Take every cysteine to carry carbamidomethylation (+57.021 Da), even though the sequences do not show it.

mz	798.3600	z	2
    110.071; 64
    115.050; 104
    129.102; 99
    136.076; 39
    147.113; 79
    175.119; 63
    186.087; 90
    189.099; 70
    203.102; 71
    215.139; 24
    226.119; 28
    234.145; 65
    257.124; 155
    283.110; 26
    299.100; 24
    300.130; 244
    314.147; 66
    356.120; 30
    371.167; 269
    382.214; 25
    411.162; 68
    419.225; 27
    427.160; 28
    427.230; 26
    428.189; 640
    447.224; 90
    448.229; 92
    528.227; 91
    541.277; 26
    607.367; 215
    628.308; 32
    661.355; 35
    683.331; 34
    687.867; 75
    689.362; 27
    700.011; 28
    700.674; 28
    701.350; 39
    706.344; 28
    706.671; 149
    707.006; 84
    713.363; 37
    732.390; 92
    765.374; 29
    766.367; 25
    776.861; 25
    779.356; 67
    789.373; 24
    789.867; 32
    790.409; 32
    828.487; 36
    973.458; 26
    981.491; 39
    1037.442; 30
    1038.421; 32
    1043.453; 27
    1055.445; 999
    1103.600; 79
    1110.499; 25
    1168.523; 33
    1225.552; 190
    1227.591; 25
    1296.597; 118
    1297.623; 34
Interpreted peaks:
147.113	y1
234.145	y2
419.225	y4
683.331	y6
1055.445	y9
528.227	y9 2+
1168.523	y10
1225.552	y11
1296.597	y12
115.050	b1
300.130	b3
371.167	b4
428.189	b5
541.277	b6
129.102	y1-H2O
1037.442	y9-H2O
1038.421	y9-NH3
411.162	b5-NH3
186.087	internal GQ
257.124	internal GQA
314.147	internal GQAG
136.076	Imm-Y
Candidate: [Carbamyl]-AGQAGLPCDYTANSK
Confidence in the match: 99%
Modified residues: carbamylation on the N-terminus | Monoisotopic mass: 1594.7046 Da | Mass error: +0.5 ppm | Bonds covered: 9 of 14 | Protein match: Major centromere autoantigen B (CENPB, P07199) | Organism: Homo sapiens

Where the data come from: Biological source: Homo sapiens. The sample: strain: U2OS; treatment: untreated; time: 0 h; extract: His10-SUMO-2 conjugate purification (denaturing). The proteins were cleaved with trypsin. Dissociation method: HCD.